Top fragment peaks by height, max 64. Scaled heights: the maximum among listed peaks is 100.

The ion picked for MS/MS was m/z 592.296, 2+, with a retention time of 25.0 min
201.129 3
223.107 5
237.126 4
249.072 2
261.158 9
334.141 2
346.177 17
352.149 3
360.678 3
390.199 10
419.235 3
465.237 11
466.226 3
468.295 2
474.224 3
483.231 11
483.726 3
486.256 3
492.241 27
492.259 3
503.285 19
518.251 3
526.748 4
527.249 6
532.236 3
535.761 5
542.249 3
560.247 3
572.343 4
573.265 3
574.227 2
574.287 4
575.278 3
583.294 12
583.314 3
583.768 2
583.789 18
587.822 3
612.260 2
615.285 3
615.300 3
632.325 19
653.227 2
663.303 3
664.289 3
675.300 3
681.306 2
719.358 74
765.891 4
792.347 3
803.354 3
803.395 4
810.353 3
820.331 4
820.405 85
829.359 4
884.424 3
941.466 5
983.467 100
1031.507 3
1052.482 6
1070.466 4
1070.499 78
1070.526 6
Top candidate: ISYTSELENK
Est. probability: 0.99
Elemental formula: C51H82N12O20
Share of listed intensity explained: 81%
Species: Bos taurus
Precursor neutral mass: 1182.577 Da
Residues whose order the peaks leave open: N9-K10
Matched peaks:
201.129 3 ?
223.107 5 ?
237.126 4 ?
249.072 2 ?
261.158 9 y2
334.141 2 int SYT-H2O
346.177 17 b3-H2O
352.149 3 int SYT
360.678 3 ?
390.199 10 y3
419.235 3 ?
465.237 11 b4
466.226 3 ?
468.295 2 ?
474.224 3 ?
483.231 11 y8-H2O(2+)
483.726 3 y8-NH3(2+)
486.256 3 y4-NH3
492.241 27 y8(2+)
492.259 3 ?
503.285 19 y4
518.251 3 ?
526.748 4 y9-H2O(2+)
527.249 6 y9-NH3(2+)
532.236 3 ?
535.761 5 y9(2+)
542.249 3 ?
560.247 3 ?
572.343 4 ?
573.265 3 ?
574.227 2 ?
574.287 4 ?
575.278 3 ?
583.294 12 p-H2O(2+)
583.314 3 ?
583.768 2 ?
583.789 18 p-NH3(2+)
587.822 3 ?
612.260 2 ?
615.285 3 ?
615.300 3 y5-NH3
632.325 19 y5
653.227 2 ?
663.303 3 b6-H2O
664.289 3 ?
675.300 3 ?
681.306 2 b6
719.358 74 y6
765.891 4 ?
792.347 3 ?
803.354 3 ?
803.395 4 ?
810.353 3 ?
820.331 4 ?
820.405 85 y7
829.359 4 ?
884.424 3 ?
941.466 5 ?
983.467 100 y8
1031.507 3 ?
1052.482 6 y9-H2O
1070.466 4 ?
1070.499 78 y9
1070.526 6 ?

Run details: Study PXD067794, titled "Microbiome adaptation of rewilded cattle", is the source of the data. Material from Bos taurus was analysed. Recorded for this sample: material: feces; setting: rewilded free-ranging herd, forest and coastal foraging; extract: microbial cell protein, in-gel tryptic digest. Enzyme: trypsin. Source instrument: timsTOF Pro.